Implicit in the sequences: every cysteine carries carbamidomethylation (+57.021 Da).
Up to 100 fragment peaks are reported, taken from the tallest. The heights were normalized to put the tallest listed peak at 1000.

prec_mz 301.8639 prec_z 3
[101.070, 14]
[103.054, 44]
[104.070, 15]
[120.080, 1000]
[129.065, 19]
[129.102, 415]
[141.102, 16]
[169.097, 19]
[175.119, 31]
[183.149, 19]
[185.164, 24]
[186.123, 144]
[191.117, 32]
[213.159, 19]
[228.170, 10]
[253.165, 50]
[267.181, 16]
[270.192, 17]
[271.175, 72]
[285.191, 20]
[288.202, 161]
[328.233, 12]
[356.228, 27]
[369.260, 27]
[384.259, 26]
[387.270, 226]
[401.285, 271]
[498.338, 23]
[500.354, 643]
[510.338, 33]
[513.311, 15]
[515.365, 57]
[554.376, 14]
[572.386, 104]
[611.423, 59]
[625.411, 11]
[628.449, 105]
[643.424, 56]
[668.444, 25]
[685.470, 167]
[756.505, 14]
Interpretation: IFAGKVLR
Est. probability: 0.65
Other candidates: FAGKVLRL (0.20); FQKVILR (0.05)
Precursor neutral mass: 902.570 Da
Assigned peaks for the first candidate: [(101.070, "internal AG-CO"), (120.080, "imm(F)"), (129.065, "internal AG"), (175.119, "y1"), (185.164, "internal VL-CO"), (186.123, "internal GK"), (213.159, "internal VL"), (228.170, "internal KV"), (270.192, "y2-H2O"), (271.175, "y2-NH3"), (285.191, "internal GKV"), (288.202, "y2"), (356.228, "b7-H2O 2+"), (369.260, "y3-H2O"), (387.270, "y3"), (498.338, "y4-NH3"), (515.365, "y4"), (572.386, "y5"), (643.424, "y6")]

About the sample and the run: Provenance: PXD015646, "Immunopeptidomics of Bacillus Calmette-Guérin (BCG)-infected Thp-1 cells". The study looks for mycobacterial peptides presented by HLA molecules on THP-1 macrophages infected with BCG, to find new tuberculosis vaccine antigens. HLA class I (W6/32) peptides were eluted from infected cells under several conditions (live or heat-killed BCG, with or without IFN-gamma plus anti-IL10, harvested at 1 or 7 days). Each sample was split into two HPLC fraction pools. Conditions of this sample: organism: Homo sapiens infected with Mycobacterium bovis BCG; strain: THP-1; material: macrophage-like cells (PMA-differentiated); treatment: infection with BCG-GFP; extract: HLA class I-bound peptides (W6/32 immunoprecipitation); fraction: pooled odd HPLC fractions. Note that the peptides were measured with no protease digestion. The experiment used Orbitrap Fusion Lumos as its mass spectrometer.